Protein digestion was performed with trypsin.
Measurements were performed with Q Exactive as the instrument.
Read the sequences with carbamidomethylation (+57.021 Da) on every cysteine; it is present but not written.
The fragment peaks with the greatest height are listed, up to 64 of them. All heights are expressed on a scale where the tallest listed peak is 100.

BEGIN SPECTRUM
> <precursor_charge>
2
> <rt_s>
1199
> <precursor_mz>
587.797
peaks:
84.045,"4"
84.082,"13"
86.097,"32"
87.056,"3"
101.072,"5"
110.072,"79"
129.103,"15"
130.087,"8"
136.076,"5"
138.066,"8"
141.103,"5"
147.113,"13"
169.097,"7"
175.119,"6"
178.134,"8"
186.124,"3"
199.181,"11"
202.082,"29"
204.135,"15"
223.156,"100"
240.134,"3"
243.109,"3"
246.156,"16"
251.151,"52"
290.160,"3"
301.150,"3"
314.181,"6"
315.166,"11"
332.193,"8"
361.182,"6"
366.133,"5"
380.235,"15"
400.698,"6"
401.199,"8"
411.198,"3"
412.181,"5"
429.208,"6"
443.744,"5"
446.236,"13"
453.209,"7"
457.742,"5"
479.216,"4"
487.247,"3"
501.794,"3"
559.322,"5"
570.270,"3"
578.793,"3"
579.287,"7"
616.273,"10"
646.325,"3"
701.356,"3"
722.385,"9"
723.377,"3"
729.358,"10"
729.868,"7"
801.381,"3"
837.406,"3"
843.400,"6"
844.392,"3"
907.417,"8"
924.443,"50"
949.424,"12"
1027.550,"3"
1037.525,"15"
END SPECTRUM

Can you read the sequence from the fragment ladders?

In neutral form, the 2+ precursor at m/z 587.797 has a mass of 1173.579 Da.

Starting from water plus a proton (19.018), the y series reads from the C-terminus:
y1 147.113: +128.095 = K
y2 204.135: +57.022 = G
y3 332.193: +128.058 = Q
y4 446.236: +114.043 = N
y5 559.322: +113.086 = L/I
y6 722.385: +163.063 = Y
y7 837.406: +115.021 = D
y8 924.443: +87.037 = S
y9 1037.525: +113.082 = L/I
Going from the last y ion to the whole peptide (MH+): 137.06 = H

Take a proton (1.007) as the start and read the b series from the N-terminus:
b2 251.151: +250.144 = perhaps H + L/I (order unknown)
b4 453.209: +202.058 = perhaps A + M, or D + S (order unknown)
b5 616.273: +163.064 = Y
b6 729.358: +113.085 = L/I
b7 843.400: +114.042 = N
From the final b ion to the whole peptide (MH+ minus water): 313.18 = a gap that this step does not resolve

The peptide HISDYLNQGK is the match, with a theoretical mass of 1173.578 Da. The mass differences alone cannot distinguish L from I.

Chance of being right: 0.99
Explained peaks:
ion	m/z
Imm-Q-NH3	84.045
Imm-K-NH3	84.082
Imm-L/I	86.097
Imm-N	87.056
Imm-Q	101.072
Imm-H	110.072
y1-H2O	129.103
y1-NH3	130.087
Imm-Y	136.076
y1	147.113
y2-H2O	186.124
y2	204.135
a2	223.156
int(NQ)	243.109
b2	251.151
y3-H2O	314.181
y3-NH3	315.166
y3	332.193
int(SDY)	366.133
y4-NH3	429.208
y4	446.236
b4	453.209
int(ISDY)	479.216
y5	559.322
precursor-H2O++	578.793
precursor-NH3++	579.287
b5	616.273
a6	701.356
y6	722.385
y6 isotope	723.377
b6	729.358
y7	837.406
b7	843.400
b7 isotope	844.392
y8-NH3	907.417
y8	924.443
y9	1037.525